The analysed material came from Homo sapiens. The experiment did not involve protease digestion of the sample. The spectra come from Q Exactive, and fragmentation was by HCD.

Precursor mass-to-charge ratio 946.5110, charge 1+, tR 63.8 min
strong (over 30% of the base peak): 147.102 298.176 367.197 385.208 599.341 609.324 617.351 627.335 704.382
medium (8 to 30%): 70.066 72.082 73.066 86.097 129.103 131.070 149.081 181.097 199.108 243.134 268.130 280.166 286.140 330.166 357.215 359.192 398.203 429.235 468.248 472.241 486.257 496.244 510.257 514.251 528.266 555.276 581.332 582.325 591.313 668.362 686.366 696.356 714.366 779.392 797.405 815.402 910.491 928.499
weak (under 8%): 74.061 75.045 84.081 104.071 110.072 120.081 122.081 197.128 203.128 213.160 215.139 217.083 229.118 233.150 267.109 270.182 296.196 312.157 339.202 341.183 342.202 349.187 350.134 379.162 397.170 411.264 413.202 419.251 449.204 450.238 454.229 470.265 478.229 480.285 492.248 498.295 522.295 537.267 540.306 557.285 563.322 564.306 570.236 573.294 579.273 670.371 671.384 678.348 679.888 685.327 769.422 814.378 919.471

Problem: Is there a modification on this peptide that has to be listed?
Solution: No reportable modification.

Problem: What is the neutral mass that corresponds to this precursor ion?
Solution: 945.504 Da, i.e. (m/z − 1.00728) × 1.

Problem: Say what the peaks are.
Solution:
233.150: y2 +TL
419.251: y4 +VS
617.351: y6 +PT
704.382: y7 +S
243.134: b2 +LE
330.166: b3 +S
528.266: b5 +PT
627.335: b6 +V
714.366: b7 +S
599.341: y6-H2O
686.366: y7-H2O
510.257: b5-H2O
609.324: b6-H2O
696.356: b7-H2O
797.405: b8-H2O
215.139: a2
928.499: precursor-H2O
181.097: PT-H2O internal
199.108: PT internal
217.083: ES internal
268.130: SPT-H2O internal
280.166: PTV-H2O internal
286.140: SPT internal
298.176: PTV internal
385.208: SPTV internal
486.257: PTVST internal
70.066: immonium P
72.082: immonium V
74.061: immonium T
86.097: immonium L/I

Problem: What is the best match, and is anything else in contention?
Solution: LESPTVSTL (confidence 0.99)